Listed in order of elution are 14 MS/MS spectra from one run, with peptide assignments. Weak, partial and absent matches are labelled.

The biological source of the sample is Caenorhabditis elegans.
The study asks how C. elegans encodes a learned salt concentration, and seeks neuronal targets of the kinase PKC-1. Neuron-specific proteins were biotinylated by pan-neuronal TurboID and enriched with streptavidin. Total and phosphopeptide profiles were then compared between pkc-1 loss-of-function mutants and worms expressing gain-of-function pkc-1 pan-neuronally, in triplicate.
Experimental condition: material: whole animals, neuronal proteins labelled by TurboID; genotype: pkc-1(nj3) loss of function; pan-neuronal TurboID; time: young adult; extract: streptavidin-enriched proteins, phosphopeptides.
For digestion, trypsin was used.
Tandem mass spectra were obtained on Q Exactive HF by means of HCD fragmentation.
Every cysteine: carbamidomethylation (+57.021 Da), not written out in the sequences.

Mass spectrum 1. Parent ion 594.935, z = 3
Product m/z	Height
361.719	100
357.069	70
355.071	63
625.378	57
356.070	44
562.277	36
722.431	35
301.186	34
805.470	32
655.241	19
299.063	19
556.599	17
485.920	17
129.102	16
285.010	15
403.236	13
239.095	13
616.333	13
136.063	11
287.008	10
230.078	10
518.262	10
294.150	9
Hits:
- DNSHNSPQT[+79.9663]PPKQPR (90%)
Mods: phosphorylation on T9
Molecular formula: C70H112N25O28P
Monoisotopic mass: 1781.7846 Da
From protein: Regulation of longevity by E3 ubiquitin-protein ligase (rle-1, O45962)
Taxon: Caenorhabditis elegans
Neutral mass: 1781.783 Da
Identified fragments: 230.078 [b_2]; 361.719 [y_6²⁺]; 403.236 [y_7-H3PO4²⁺]; 562.277 [parent-H3PO4³⁺]; 616.333 [y_11-H3PO4²⁺]; 625.378 [y_5]; 655.241 [b_6]; 722.431 [y_6]; 805.470 [y_7-H3PO4]

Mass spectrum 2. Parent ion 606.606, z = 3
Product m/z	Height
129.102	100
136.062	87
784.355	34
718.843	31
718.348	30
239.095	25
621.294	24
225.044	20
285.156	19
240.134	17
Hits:
- KSS[+79.9663]PPAEEKYSNSGTR (75%)
- KS[+79.9663]SPPAEEKYSNSGTR (10%)
The site of the modification is ambiguous.
From protein: WW domain-containing protein (wac-1.1, A0A5S9MND1)
Taxon: Caenorhabditis elegans
Neutral mass: 1816.796 Da
Identified fragments for the leading candidate: 240.134 [b_5-H3PO4²⁺]; 285.156 [b_3-H3PO4]; 621.294 [y_6]; 718.348 [y_13²⁺]; 718.843 [y_13²⁺ isotope]; 784.355 [y_7]

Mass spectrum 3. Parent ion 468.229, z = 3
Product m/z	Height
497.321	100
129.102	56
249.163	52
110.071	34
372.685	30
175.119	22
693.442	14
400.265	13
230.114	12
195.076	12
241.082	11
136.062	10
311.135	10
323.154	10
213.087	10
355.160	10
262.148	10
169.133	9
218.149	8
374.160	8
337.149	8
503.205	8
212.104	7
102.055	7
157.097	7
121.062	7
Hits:
- QEPSST[+79.9663]PVPPKR (45%)
- QEPS[+79.9663]STPVPPKR (30%)
- QEPSS[+79.9663]TPVPPKR (15%)
The site of the modification is ambiguous.
From protein: Ras suppressor protein 1 (rsu-1, Q09497)
Taxon: Caenorhabditis elegans
Neutral mass: 1401.665 Da
Identified fragments for the leading candidate: 102.055 [immonium E]; 175.119 [y_1]; 230.114 [a_2]; 241.082 [b_2-NH3]; 249.163 [y_4²⁺]; 337.149 [b_3-H2O]; 355.160 [b_3]; 400.265 [y_3]; 497.321 [y_4]; 693.442 [y_6]

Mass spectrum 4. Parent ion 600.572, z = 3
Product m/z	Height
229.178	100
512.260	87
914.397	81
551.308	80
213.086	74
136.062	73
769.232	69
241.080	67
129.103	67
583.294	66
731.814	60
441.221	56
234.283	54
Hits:
- RESS[+79.9663]CSVDSEAAHER (40%)
- RES[+79.9663]SCSVDSEAAHER (35%)
- RESSCS[+79.9663]VDSEAAHER (10%)
The site of the modification is ambiguous.
From protein: Protein kinase domain-containing protein (CELE_F46H5.2, Q20490)
Taxon: Caenorhabditis elegans
Neutral mass: 1798.694 Da
Identified fragments for the leading candidate: 441.221 [y_3]; 512.260 [y_4]; 583.294 [y_5]; 769.232 [b_6-H2O]; 914.397 [y_8]

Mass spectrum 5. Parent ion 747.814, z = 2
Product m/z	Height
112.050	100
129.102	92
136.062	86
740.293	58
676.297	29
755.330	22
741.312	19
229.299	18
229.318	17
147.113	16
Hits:
- KTSTS[+79.9663]GIPDSM[+15.9949]M[+15.9949]K (20%)
- KTS[+79.9663]TSGIPDSM[+15.9949]M[+15.9949]K (20%)
- KTST[+79.9663]SGIPDSM[+15.9949]M[+15.9949]K (10%)
- KT[+79.9663]STSGIPDSM[+15.9949]M[+15.9949]K (10%)
The site of the modification is ambiguous.
Neutral mass: 1493.613 Da
Identified fragments for the leading candidate: 129.102 [y_1-H2O]; 147.113 [y_1]; 676.297 [y_6-CH4SO]; 740.293 [y_6]; 755.330 [b_7]

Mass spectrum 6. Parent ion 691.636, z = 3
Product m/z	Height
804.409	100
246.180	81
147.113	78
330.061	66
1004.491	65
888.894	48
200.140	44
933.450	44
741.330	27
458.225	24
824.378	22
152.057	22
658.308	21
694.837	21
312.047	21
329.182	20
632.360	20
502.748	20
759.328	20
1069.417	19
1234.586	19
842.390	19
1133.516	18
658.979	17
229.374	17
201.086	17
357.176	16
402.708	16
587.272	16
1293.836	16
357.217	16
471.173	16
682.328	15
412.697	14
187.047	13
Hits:
- AKEEET[+79.9663]ATEAEGDEKEVK (95%)
Mods: phosphorylation on T6
Molecular formula: C81H134N21O40P
Monoisotopic mass: 2071.8835 Da
From protein: Translocation protein SEC62 (sec-62, Q18093)
Taxon: Caenorhabditis elegans
Neutral mass: 2071.886 Da
Identified fragments: 147.113 [y_1]; 200.140 [b_2]; 201.086 [int(EA)]; 246.180 [y_2]; 329.182 [b_3]; 357.217 [y_3-H2O]; 402.708 [y_7²⁺]; 458.225 [b_4]; 502.748 [y_9²⁺]; 587.272 [b_5]; 632.360 [y_5]; 658.979 [parent-H3PO4³⁺]; 694.837 [y_13-H3PO4²⁺]; 804.409 [y_7]; 842.390 [b_8-H3PO4]; 933.450 [y_8]; 1004.491 [y_9]; 1069.417 [b_9]; 1234.586 [y_11]

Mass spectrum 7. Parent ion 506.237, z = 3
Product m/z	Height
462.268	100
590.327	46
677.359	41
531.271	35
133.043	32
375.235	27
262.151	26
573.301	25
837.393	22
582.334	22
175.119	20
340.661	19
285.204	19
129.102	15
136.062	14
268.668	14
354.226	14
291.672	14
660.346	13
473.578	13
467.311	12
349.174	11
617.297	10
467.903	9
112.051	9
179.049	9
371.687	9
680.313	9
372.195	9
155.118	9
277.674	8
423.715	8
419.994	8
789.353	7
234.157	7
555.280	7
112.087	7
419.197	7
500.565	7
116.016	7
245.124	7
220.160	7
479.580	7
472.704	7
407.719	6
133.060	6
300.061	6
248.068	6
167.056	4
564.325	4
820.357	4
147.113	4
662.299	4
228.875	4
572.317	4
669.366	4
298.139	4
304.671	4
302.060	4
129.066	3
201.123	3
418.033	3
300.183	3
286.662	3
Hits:
- RKS[+79.9663]LDCSQSLSR (99%)
Mods: phosphorylation on S3
Molecular formula: C56H102N21O24PS
Monoisotopic mass: 1515.6865 Da
From protein: DUF676 domain-containing protein (C09D4.4, H2KYM6)
Taxon: Caenorhabditis elegans
Neutral mass: 1515.689 Da
Identified fragments: 112.087 [immonium R-NH3]; 133.043 [immonium C(cam)]; 175.119 [y_1]; 201.123 [int(SL)]; 234.157 [b_4-H3PO4²⁺]; 245.124 [y_2-NH3]; 248.068 [int(CS)]; 262.151 [y_2]; 285.204 [b_2]; 286.662 [y_5-H2O²⁺]; 291.672 [b_5-H3PO4²⁺]; 340.661 [b_5²⁺]; 354.226 [b_3-H3PO4]; 371.687 [b_6-H3PO4²⁺]; 375.235 [y_3]; 419.197 [y_7²⁺]; 462.268 [y_4]; 467.311 [b_4-H3PO4]; 473.578 [parent-H3PO4³⁺]; 500.565 [parent-NH3³⁺]; 572.317 [y_5-H2O]; 573.301 [y_5-NH3]; 582.334 [b_5-H3PO4]; 590.327 [y_5]; 662.299 [b_5-H2O]; 677.359 [y_6]; 680.313 [b_5]; 820.357 [y_7-NH3]; 837.393 [y_7]

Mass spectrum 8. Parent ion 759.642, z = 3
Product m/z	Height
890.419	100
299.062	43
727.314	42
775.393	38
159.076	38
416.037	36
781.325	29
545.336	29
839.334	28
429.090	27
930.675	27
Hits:
- SASEKDVS[+79.9663]DSDDADDDERLK (45%)
- SASEKDVSDS[+79.9663]DDADDDERLK (30%)
- SAS[+79.9663]EKDVSDSDDADDDERLK (10%)
The site of the modification is ambiguous.
From protein: Mitotic checkpoint serine/threonine-protein kinase bub-1 (bub-1, Q21776)
Taxon: Caenorhabditis elegans
Neutral mass: 2275.904 Da
Identified fragments for the leading candidate: 159.076 [b_2]; 545.336 [y_4]; 775.393 [y_6]; 781.325 [y_14-H3PO4²⁺]; 890.419 [y_7]

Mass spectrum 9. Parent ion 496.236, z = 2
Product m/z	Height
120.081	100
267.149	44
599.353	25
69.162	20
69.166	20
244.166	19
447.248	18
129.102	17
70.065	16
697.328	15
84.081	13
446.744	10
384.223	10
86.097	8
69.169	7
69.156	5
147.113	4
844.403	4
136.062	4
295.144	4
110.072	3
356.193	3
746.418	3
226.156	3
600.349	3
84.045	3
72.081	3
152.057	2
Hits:
- FFSKAS[+79.9663]PK (95%)
Mods: phosphorylation on S6
Molecular formula: C44H67N10O14P
Monoisotopic mass: 990.4576 Da
From protein: Moesin/ezrin/radixin homolog 1 (frm-1, G5EEG8)
Taxon: Caenorhabditis elegans
Neutral mass: 990.457 Da
Identified fragments: 70.065 [immonium P]; 84.081 [immonium K-NH3]; 120.081 [immonium F]; 129.102 [y_1-H2O]; 147.113 [y_1]; 226.156 [y_2-H2O]; 244.166 [y_2]; 267.149 [a_2]; 295.144 [b_2]; 384.223 [y_4-H3PO4]; 447.248 [parent-H3PO4²⁺]; 599.353 [y_6-H3PO4]; 697.328 [y_6]; 746.418 [y_7-H3PO4]; 844.403 [y_7]

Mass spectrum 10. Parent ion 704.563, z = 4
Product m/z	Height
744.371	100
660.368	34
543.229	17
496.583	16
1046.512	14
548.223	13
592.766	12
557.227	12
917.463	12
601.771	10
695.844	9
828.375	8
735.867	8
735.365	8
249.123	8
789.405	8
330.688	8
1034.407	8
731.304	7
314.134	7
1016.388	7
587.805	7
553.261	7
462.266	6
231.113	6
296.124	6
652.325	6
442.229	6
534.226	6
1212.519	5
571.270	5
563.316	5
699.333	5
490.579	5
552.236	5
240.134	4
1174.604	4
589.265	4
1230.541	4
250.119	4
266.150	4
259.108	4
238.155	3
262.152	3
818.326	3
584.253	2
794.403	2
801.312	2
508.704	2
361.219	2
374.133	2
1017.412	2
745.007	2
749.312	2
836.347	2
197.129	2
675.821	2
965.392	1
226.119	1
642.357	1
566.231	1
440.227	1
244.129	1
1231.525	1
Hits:
- EFDKNDSES[+79.9663]PVPSEKEQEPTTVSR (98%)
Mods: phosphorylation on S9
Molecular formula: C114H180N31O50P
Monoisotopic mass: 2814.2233 Da
From protein: AO13 ankyrin (unc-44, Q17343)
Taxon: Caenorhabditis elegans
Neutral mass: 2814.223 Da
Identified fragments: 197.129 [int(PV)]; 244.129 [int(DK)]; 249.123 [a_2]; 259.108 [b_2-H2O]; 262.152 [y_2]; 296.124 [int(PSE-H2O)]; 314.134 [int(PSE)]; 330.688 [y_6²⁺]; 361.219 [y_3]; 374.133 [b_3-H2O]; 442.229 [int(PSEK)]; 462.266 [y_4]; 496.583 [y_13³⁺]; 563.316 [y_5]; 566.231 [b_10-H3PO4²⁺]; 571.270 [int(PSEKE)]; 587.805 [y_10²⁺]; 642.357 [y_6-H2O]; 652.325 [y_11²⁺]; 660.368 [y_6]; 695.844 [y_12²⁺]; 699.333 [int(PSEKEQ)]; 731.304 [b_6-H2O]; 735.365 [y_13-H2O²⁺]; 735.867 [y_13-NH3²⁺]; 744.371 [y_13²⁺]; 749.312 [b_6]; 789.405 [y_7]; 818.326 [b_7-H2O]; 836.347 [b_7]; 917.463 [y_8]; 965.392 [b_8]; 1034.407 [b_9-H3PO4]; 1046.512 [y_9]; 1174.604 [y_10]; 1230.541 [b_11-H3PO4]

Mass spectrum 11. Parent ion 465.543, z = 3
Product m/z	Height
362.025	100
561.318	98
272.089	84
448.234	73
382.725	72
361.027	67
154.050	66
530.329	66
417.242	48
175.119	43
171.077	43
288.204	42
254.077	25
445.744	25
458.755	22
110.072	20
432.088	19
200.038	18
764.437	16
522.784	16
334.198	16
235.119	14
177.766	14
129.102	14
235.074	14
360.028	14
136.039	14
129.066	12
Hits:
- SM[+15.9949]QTS[+79.9663]PHLELR (65%)
- SM[+15.9949]QT[+79.9663]SPHLELR (25%)
- S[+79.9663]M[+15.9949]QTSPHLELR (10%)
The site of the modification is ambiguous.
From protein: Acetylcholine-gated chloride channel subunit acc-1 (acc-1, Q21005)
Taxon: Caenorhabditis elegans
Neutral mass: 1393.607 Da
Identified fragments for the leading candidate: 110.072 [immonium H]; 171.077 [b_2-CH4SO]; 175.119 [y_1]; 235.074 [b_2]; 288.204 [y_2]; 334.198 [y_5²⁺]; 382.725 [y_6²⁺]; 417.242 [y_3]; 530.329 [y_4]; 764.437 [y_6]

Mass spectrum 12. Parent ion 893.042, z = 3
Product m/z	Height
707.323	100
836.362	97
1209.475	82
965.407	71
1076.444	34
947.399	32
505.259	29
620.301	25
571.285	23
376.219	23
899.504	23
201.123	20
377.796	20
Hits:
- SLKPQYS[+79.9663]LENNNDEEESDETQK (75%)
- S[+79.9663]LKPQYSLENNNDEEESDETQK (10%)
The site of the modification is ambiguous.
From protein: C2 domain-containing protein (mctp-1, E9P851)
Taxon: Caenorhabditis elegans
Neutral mass: 2676.104 Da
Identified fragments for the leading candidate: 201.123 [b_2]; 376.219 [y_3]; 505.259 [y_4]; 707.323 [y_6]; 836.362 [y_7]; 899.504 [b_8-H3PO4]; 947.399 [y_8-H2O]; 965.407 [y_8]; 1076.444 [y_9-H2O]; 1209.475 [y_10]

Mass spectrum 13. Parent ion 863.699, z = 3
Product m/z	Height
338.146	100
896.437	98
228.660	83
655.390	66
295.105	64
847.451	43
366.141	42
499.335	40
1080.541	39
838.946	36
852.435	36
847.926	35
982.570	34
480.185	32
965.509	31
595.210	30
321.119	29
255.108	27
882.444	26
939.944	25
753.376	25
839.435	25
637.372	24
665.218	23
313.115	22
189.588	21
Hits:
- ENS[+79.9663]ANDSPANTNDVDIVSS[+79.9663]PVKR (40%)
- ENSANDS[+79.9663]PANTNDVDIVSS[+79.9663]PVKR (40%)
- ENS[+79.9663]ANDSPANTNDVDIVS[+79.9663]SPVKR (5%)
The site of the modification is ambiguous.
From protein: High mobility group protein hmg-12 (hmg-12, G5EDQ2)
Taxon: Caenorhabditis elegans
Neutral mass: 2588.075 Da
Identified fragments for the leading candidate: 313.115 [b_3-H3PO4]; 499.335 [y_4]; 655.390 [y_6-H3PO4]; 753.376 [y_6]; 847.451 [y_16-H3PO4²⁺]; 847.926 [y_15²⁺]; 852.435 [y_7]; 896.437 [y_16²⁺]; 939.944 [y_17²⁺]; 965.509 [y_8]; 982.570 [y_9-H3PO4]; 1080.541 [y_9]

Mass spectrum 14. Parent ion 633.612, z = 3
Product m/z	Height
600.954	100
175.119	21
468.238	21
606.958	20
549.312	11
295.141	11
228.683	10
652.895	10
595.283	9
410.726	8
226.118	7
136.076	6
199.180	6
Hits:
- RYS[+79.9663]NSFEDRDFVQR (35%)
- RYSNS[+79.9663]FEDRDFVQR (35%)
- RY[+79.9663]SNSFEDRDFVQR (15%)
The site of the modification is ambiguous.
From protein: Serine-rich adhesin for platelets (CELE_H11E01.3, A0A5E4LZG5)
Taxon: Caenorhabditis elegans
Neutral mass: 1897.814 Da
Identified fragments for the leading candidate: 136.076 [immonium Y]; 175.119 [y_1]; 410.726 [y_6²⁺]; 468.238 [y_7²⁺]; 549.312 [y_4]; 600.954 [parent-H3PO4³⁺]